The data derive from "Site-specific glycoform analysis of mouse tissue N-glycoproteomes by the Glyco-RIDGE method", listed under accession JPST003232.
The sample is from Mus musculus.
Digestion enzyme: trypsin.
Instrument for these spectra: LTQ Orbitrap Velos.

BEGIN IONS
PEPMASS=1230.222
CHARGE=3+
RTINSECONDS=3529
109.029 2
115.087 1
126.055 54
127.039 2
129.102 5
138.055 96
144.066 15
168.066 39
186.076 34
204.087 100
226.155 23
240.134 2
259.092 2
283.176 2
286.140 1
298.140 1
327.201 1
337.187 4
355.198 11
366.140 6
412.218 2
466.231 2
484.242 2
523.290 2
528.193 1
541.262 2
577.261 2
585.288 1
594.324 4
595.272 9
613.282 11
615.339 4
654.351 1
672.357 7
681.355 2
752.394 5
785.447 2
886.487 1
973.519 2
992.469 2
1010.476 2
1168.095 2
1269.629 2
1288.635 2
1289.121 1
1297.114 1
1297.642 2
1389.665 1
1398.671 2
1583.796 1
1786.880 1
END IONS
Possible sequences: no peptide assigned